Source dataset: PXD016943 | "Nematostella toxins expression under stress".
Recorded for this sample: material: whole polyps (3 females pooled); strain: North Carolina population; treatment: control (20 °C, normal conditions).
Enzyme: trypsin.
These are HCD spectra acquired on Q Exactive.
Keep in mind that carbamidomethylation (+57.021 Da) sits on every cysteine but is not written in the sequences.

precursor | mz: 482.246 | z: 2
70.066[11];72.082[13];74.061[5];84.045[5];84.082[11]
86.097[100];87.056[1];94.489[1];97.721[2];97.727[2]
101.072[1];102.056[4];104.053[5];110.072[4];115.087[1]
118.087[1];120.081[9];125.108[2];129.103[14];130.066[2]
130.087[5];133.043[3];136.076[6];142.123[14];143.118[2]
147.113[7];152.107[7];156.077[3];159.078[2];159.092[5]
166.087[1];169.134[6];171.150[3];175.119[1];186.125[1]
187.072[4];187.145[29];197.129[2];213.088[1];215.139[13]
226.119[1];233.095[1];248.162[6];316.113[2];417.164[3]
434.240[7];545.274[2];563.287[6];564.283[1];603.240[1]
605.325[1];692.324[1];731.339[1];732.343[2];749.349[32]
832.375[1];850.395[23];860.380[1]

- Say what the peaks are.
  86.097 -> immonium L/I, 749.349 -> y6, 187.145 -> a2, 850.395 -> y7, 129.103 -> y1-H2O, 215.139 -> b2, 84.082 -> immonium K-NH3, 434.240 -> y3, 147.113 -> y1, 248.162 -> y2, 563.287 -> y4, 84.045 -> immonium E-H2O, 130.087 -> y1-NH3, 74.061 -> immonium T, 159.092 -> immonium W, 102.056 -> immonium E, 187.072 -> internal GE, 417.164 -> internal TGEE, 316.113 -> internal GEE, 197.129 -> b2-H2O, 545.274 -> y4-H2O, 159.078 -> internal TG, 692.324 -> y5, 731.339 -> y6-H2O

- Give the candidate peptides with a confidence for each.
  LTGEEWTK
How sure: 99%